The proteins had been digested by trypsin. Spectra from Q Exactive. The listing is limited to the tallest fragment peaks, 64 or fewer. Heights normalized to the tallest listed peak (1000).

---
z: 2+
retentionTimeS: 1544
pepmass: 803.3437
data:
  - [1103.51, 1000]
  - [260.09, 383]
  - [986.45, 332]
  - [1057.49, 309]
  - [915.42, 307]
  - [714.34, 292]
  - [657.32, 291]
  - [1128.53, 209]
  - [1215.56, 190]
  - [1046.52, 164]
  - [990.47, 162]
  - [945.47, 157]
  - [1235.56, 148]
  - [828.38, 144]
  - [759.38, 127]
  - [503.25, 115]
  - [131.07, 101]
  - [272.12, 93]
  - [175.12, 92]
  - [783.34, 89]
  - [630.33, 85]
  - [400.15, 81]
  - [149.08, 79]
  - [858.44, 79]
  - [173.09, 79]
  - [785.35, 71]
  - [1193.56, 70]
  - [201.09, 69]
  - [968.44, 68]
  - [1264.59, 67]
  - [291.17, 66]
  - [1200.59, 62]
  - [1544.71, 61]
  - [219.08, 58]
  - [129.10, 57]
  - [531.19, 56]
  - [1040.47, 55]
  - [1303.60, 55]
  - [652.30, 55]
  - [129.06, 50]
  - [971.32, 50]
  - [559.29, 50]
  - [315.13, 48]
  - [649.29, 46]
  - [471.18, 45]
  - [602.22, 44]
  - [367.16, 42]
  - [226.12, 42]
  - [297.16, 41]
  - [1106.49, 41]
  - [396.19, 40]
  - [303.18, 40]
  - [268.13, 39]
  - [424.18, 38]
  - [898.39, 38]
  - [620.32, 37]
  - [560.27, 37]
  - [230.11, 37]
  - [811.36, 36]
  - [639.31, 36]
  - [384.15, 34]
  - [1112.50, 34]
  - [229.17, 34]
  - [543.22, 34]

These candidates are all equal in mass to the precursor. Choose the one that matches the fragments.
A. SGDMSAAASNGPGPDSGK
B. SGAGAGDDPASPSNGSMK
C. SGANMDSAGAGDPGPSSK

SGDMSAAASNGPGPDSGK, listed as A.

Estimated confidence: 0.99
Assignments:
b3: 260.09
y11: 986.45
y12: 1057.49
y10: 915.42
y8: 714.34
y7: 657.32
y13: 1128.53
y14: 1215.56
y9: 828.38
y5: 503.25
y11-H2O: 968.44
y3: 291.17
int MS: 219.08
y1-H2O: 129.10
b6-H2O: 531.19
y12-NH3: 1040.47
b7-H2O: 602.22
int PGPD: 367.16
y10-NH3: 898.39
y6: 560.27
int SAA: 230.11
y9-NH3: 811.36
y7-H2O: 639.31